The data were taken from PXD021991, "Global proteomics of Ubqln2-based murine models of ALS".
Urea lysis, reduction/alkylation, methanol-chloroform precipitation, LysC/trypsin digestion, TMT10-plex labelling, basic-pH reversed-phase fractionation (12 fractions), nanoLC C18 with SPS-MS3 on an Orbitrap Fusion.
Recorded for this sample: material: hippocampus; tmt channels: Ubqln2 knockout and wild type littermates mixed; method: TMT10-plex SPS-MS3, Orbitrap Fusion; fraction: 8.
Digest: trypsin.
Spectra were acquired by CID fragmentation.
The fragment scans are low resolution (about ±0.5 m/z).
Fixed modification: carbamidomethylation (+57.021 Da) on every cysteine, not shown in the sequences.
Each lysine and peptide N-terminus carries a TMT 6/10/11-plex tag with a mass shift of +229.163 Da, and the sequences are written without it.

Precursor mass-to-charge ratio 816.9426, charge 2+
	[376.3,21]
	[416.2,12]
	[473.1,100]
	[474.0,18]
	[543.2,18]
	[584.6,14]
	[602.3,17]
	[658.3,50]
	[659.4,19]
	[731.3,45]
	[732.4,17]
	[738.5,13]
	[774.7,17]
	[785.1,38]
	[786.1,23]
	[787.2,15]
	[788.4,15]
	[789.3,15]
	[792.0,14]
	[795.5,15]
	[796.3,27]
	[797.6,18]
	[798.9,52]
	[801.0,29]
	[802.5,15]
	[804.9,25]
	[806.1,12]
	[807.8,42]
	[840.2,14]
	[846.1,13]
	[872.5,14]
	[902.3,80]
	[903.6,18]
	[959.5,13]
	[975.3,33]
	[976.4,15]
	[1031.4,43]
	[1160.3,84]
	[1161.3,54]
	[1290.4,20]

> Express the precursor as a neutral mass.
The expression (m/z − 1.00728) × 2 evaluates to 1631.871 Da.

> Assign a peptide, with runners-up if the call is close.
  LSLDEDEEPK - 99%

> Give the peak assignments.
y1 at 376.3; y2 at 473.1; y3 at 602.3; y4 at 731.3; y6 at 975.3; y9 at 1290.4; b3 at 543.2; b4 at 658.3; b6 at 902.3; b7 at 1031.4; b8 at 1160.3; prec-H2O++ at 807.8; y2 iso1 at 474.0; b4 iso1 at 659.4; y4 iso1 at 732.4; y6 iso1 at 976.4; b8 iso1 at 1161.3